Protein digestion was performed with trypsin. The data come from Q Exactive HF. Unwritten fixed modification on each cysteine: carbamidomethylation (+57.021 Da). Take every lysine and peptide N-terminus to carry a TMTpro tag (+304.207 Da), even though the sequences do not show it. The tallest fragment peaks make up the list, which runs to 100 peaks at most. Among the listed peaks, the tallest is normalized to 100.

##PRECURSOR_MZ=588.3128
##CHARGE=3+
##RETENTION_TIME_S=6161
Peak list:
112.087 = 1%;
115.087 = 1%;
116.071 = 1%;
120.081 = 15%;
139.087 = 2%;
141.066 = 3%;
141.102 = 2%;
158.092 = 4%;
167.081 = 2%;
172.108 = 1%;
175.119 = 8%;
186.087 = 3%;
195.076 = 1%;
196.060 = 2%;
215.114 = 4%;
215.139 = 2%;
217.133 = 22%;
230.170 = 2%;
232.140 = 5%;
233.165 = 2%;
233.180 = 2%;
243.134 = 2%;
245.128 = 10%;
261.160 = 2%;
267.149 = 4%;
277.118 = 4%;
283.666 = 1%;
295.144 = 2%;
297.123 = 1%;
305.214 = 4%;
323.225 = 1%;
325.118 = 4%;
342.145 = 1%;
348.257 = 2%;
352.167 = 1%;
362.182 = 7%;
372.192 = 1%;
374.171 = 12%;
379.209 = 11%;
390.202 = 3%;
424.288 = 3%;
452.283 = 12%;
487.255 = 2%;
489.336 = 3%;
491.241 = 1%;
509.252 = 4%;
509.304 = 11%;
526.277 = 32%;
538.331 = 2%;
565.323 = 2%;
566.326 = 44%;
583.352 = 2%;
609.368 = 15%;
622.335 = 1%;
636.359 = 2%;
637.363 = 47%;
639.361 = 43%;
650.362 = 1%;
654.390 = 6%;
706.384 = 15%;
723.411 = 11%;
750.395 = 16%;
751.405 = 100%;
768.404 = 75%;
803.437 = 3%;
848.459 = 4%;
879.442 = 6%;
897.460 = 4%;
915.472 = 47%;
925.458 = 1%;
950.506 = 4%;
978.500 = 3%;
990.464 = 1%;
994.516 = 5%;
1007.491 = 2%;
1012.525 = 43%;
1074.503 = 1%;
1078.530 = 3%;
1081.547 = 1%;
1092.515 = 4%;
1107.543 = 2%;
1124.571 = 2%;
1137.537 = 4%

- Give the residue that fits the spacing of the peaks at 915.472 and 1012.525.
  The separation is 97.053, consistent with proline (P) at residue mass 97.053.

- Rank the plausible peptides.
  FGGANPFEIFFGR (99%)

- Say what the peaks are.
  112.087 R-NH3 immonium
120.081 F immonium
158.092 y1-NH3+
175.119 y1+
186.087 int. AN
215.114 y2-NH3+
215.139 int. EI-CO
217.133 int. PF-CO
232.140 y2+
233.165 int. IF-CO
243.134 int. EI
245.128 int. PF
261.160 int. IF
267.149 int. FF-CO
277.118 int. FE
295.144 int. FF
305.214 whole tag
352.167 int. FFG
362.182 y3-NH3+
372.192 int. FEI-H2O
374.171 int. PFE
379.209 y3+
390.202 int. FEI
424.288 a1+
452.283 b1+
487.255 int. PFEI
509.252 y4-NH3+
509.304 b2+
526.277 y4+
538.331 a3+
566.326 b3+
609.368 a4+
622.335 y5-NH3+
637.363 b4+
639.361 y5+
723.411 a5+
750.395 y6-H2O+
751.405 b5+
768.404 y6+
848.459 b6+
897.460 y7-H2O+
915.472 y7+
978.500 b7-NH3+
994.516 y8-H2O+
1012.525 y8+
1107.543 b8-NH3+
1124.571 b8+

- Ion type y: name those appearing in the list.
  y1, y2, y3, y4, y5, y6, y7 and y8.

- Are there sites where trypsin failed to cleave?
  Missed sites: 0.

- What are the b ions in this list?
  b1, b2, b3, b4, b5, b6 and b8.

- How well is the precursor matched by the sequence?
  The theoretical value, m/z 588.3127, yields a relative error of +0.1 ppm.